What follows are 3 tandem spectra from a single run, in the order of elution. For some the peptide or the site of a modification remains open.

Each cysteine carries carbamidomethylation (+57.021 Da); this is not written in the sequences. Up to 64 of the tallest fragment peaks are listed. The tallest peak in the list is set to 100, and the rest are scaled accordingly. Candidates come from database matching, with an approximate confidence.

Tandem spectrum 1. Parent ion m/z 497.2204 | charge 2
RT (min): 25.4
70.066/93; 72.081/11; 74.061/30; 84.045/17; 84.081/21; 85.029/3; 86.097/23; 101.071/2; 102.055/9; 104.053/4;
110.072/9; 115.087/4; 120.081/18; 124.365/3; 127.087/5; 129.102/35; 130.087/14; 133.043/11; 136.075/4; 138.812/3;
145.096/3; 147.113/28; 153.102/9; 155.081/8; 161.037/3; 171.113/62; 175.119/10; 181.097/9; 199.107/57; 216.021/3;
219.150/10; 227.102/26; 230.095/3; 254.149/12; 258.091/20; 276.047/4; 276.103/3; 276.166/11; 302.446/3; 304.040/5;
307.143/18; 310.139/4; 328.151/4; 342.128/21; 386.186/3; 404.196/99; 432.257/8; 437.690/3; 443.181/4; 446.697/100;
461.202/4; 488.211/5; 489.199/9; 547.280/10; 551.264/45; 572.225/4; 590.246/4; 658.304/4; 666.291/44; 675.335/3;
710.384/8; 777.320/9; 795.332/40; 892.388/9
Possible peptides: none found

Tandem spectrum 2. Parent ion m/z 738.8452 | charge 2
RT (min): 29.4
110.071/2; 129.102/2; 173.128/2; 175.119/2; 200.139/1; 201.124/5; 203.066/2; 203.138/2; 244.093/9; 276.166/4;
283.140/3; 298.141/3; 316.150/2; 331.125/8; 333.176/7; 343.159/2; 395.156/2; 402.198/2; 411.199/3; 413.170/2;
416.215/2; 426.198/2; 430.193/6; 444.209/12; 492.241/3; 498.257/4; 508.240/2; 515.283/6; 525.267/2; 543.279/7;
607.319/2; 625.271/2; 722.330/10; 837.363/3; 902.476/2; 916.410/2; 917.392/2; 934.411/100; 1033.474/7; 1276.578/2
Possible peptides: no confident match

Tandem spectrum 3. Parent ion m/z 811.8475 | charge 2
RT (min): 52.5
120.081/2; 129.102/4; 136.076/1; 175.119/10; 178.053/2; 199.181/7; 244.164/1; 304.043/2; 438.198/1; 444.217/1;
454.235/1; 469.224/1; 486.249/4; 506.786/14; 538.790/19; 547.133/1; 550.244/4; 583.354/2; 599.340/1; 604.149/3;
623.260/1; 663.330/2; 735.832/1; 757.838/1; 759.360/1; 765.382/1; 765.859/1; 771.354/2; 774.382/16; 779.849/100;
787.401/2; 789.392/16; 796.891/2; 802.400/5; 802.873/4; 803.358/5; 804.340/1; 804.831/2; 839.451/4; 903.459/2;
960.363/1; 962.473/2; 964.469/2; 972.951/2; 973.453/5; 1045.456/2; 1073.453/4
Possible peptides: unidentified

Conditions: The sample comes from Homo sapiens. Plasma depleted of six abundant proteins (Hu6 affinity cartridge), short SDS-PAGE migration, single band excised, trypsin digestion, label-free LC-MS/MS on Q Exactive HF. Conditions of this sample: material: depleted plasma; treatment: adalimumab; clinical group: axial spondyloarthritis, non-responder. Proteins were subjected to digestion with trypsin. Instrument of acquisition: Q Exactive HF.